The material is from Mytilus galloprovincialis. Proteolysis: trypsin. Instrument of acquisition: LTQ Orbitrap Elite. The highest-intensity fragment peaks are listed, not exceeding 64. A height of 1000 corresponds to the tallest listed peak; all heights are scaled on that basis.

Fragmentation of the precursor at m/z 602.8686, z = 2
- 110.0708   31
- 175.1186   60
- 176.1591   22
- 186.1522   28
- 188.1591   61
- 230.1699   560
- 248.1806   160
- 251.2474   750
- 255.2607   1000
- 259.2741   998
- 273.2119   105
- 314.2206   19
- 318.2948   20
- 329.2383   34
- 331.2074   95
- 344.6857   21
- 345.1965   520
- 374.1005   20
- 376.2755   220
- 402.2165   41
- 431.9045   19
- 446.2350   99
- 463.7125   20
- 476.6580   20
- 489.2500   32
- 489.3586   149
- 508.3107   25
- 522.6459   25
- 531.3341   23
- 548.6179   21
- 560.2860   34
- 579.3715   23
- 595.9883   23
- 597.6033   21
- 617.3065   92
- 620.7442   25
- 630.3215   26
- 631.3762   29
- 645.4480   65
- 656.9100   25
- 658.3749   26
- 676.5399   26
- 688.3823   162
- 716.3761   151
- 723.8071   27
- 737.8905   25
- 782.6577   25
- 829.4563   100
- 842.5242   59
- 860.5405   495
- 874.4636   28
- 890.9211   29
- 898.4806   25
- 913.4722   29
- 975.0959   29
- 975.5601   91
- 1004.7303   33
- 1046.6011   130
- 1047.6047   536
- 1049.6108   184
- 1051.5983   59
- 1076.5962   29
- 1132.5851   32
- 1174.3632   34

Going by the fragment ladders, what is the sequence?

A neutral mass of 1203.723 Da follows from the precursor at m/z 602.8686 with charge 2+.

For the y series, read from the C-terminus and start from water plus a proton (19.018):
y1 376.2755: +357.2577 = K(+229.16)
y2 489.3586: +113.0831 = L/I
y? 645.4480: +156.0894 = maybe R, or G + V; order not shown
y? 860.5405: +215.0925 = maybe N + T, or Q + S; order not shown
Step from the final y ion to the whole peptide (MH+): 344.19 = perhaps D, after taking off the terminal +229.16

b fragments, read from the N-terminus, starting with one proton (1.007):
b1 345.1965: +344.1892 = perhaps D, after taking off the terminal +229.16
b2 402.2165: +57.0200 = G
b3 489.2500: +87.0335 = S
b4 560.2860: +71.0360 = A
b5 617.3065: +57.0205 = G
b6 716.3761: +99.0696 = V
b7 829.4563: +113.0802 = L/I
Last b ion to MH+ minus water: 357.26 = K(+229.16)

Together the steps give {344.1892}GSAGVLK(+229.16), with each open stretch written as its mass. L is written for L/I.

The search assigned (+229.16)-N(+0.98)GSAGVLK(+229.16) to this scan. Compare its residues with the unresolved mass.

344.1892 Da is (+229.16)-N(+0.98), whose residues add up to 344.190.
Peptide mass: 1203.723 Da (calculated).

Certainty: 99%
Peak assignments:
* 230.17 = tag ion
* 345.20 = b1
* 376.28 = y1
* 402.22 = b2
* 489.25 = b3
* 489.36 = y2
* 560.29 = b4
* 617.31 = b5
* 645.45 = y4
* 688.38 = a6
* 716.38 = b6
* 829.46 = b7
* 842.52 = y7-H2O
* 860.54 = y7